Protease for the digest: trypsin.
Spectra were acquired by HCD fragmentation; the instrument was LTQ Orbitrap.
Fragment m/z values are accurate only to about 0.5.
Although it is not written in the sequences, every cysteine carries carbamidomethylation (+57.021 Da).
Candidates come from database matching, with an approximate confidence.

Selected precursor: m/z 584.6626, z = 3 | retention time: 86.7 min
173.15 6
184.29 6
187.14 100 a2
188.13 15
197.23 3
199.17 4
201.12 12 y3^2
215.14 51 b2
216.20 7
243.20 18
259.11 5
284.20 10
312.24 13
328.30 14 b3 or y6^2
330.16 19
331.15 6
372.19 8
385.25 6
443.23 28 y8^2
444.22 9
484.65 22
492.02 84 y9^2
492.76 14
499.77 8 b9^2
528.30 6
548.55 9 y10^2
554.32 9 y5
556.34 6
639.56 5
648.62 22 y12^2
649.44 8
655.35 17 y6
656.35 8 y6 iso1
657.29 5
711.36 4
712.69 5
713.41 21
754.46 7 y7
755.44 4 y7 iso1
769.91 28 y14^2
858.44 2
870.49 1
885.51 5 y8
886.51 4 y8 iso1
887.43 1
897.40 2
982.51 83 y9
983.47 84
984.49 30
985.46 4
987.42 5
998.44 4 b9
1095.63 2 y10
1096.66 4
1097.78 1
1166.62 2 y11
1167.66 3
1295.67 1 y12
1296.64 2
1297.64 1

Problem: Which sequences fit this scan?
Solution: TIIEEAIPMVTGPKPR
How sure: almost certain

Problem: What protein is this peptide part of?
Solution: Vitellogenin 6 precursor (vtg6, A0A8M1NG90), residues 757 to 772; number of other genes with the same peptide: 1.

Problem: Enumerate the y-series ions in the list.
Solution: y3, y5, y6, y7, y8, y9, y10, y11, y12 and y14.